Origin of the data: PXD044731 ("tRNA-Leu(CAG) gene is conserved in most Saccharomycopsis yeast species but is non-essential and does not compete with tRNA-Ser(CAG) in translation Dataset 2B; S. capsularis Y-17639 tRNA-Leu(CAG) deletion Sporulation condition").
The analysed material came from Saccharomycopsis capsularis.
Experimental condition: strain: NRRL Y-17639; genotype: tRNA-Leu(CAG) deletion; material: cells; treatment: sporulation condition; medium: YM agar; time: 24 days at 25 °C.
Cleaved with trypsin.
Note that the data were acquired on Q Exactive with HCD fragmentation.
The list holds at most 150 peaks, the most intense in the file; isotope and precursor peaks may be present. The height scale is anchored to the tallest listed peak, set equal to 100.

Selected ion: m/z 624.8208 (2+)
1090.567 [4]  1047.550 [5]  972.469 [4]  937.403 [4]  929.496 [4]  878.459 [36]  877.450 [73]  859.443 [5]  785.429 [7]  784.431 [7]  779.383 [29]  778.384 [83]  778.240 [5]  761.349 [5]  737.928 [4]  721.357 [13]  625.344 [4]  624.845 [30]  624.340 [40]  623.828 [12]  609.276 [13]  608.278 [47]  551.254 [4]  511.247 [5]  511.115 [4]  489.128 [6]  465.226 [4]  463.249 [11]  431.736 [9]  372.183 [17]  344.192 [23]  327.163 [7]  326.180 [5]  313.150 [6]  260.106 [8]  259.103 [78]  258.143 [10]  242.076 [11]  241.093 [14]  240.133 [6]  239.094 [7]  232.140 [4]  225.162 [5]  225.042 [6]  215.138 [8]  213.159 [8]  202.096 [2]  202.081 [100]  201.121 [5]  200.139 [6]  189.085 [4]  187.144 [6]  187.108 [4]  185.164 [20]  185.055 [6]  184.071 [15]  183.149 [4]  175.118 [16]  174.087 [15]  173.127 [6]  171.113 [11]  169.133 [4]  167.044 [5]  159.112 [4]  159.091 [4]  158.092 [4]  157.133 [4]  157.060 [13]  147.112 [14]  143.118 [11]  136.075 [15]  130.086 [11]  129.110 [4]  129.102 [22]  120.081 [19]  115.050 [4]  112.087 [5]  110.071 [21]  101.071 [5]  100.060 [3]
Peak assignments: 175.118 (y1+ +R), 232.140 (y2+ +G), 551.254 (y5+ +STM), 608.278 (y6+ +G), 721.357 (y7+ +I), 778.384 (y8+ +G), 877.450 (y9+ +V), 1047.550 (y11+ +GI), 202.081 (b2+ +NS), 259.103 (b3+ +G), 372.183 (b4+ +I), 785.429 (b9+), 158.092 (y1-NH3+), 761.349 (y8-NH3+), 859.443 (y9-H2O+), 184.071 (b2-H2O+), 185.055 (b2-NH3+), 241.093 (b3-H2O+), 242.076 (b3-NH3+), 511.247 (b6-NH3+), 174.087 (a2+), 344.192 (a4+), 143.118 (int(GI-CO)), 171.113 (int(GI)), 185.164 (int(IV-CO)), 189.085 (int(ST)), 213.159 (int(IV)), 240.133 (int(SGI-H2O)), 258.143 (int(SGI)), 112.087 (imm. R-NH3), 260.106 (b3+ iso1), 609.276 (y6+ iso1), 779.383 (y8+ iso1), 878.459 (y9+ iso1)
ID: NSGIVGIGSTMGR
How sure: very strong
Competing matches: -
Mods: none
Elemental formula: C50H89N17O18S
Matched intensity: 65%
Bond coverage: 10 of 12
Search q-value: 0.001
Source protein: Uncharacterized protein (DASC09_032470, A0AAV5QMA0)